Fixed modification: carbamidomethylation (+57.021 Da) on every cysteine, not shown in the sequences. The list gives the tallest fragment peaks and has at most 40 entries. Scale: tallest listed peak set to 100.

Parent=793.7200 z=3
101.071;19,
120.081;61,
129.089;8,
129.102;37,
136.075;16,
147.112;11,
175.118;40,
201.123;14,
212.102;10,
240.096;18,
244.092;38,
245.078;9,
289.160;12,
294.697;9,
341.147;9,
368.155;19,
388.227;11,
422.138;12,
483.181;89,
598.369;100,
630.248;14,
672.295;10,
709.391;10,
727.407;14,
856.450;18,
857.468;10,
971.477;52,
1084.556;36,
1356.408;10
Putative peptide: QQQDFSASSTTILDEEPIVNR as its M+1 isotope (confidence 90%)
Molecular formula: C100H160N28O39 | Bond coverage: 8 of 20 | Protein's organism: Homo sapiens | Precursor neutral mass: 2378.138 Da (M+1 peak) | Order not shown by the fragments: Q1-I12, P17-I18
Ions assigned:
mz,ion
598.369,y5
483.181,b4-17
120.081,immonium F
971.477,y8
175.118,y1
244.092,internal QD
1084.556,y9
368.155,b3-17
101.071,a1
240.096,b2-17
856.450,y7
630.248,b5-17
727.407,y6
289.160,y2
388.227,y3
709.391,y6-18
245.078,internal DE

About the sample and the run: The material is from Homo sapiens. Conditions of this sample: strain: primary human umbilical vein endothelial cells (HUVEC); material: cells; extract: nuclear protein fraction; treatment: untreated control; method: Q Exactive, data-dependent label-free. Enzymatic digestion was performed using trypsin. Frag. method: HCD.